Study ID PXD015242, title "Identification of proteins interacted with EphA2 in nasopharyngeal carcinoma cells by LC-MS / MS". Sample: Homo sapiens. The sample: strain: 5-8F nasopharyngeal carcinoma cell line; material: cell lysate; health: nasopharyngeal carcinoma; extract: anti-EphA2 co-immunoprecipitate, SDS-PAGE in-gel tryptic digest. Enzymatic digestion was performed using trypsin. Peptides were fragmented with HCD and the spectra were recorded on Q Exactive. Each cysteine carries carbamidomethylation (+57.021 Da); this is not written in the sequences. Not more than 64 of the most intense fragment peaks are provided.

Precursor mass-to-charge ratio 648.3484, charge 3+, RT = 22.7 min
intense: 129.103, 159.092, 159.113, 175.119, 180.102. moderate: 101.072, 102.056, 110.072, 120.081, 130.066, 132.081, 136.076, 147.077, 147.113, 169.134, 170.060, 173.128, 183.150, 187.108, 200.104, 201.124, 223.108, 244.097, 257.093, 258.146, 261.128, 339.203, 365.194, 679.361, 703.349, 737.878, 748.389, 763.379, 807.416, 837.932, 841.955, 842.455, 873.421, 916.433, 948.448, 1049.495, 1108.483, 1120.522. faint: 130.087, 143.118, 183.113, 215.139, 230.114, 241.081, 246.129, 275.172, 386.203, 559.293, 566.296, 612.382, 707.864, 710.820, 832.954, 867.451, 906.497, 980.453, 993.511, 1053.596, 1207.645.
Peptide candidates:
1) IM(ox)PIQHTLSVQSASSTVK: 90%
Chemical formula: C83H143N23O28S | Explained intensity: 25%
Assigned peaks:
y1-H2O: 129.103
immonium H: 110.072
y1: 147.113
b2: 261.128
y16(2+) 13C: 842.455
y8: 807.416
y7: 679.361
immonium Q: 101.072
y16(2+): 841.955
b13-NH3(2+): 703.349
y12: 1207.645
y1-NH3: 130.087
y10: 993.511
y16-H2O(2+): 832.954
y9: 906.497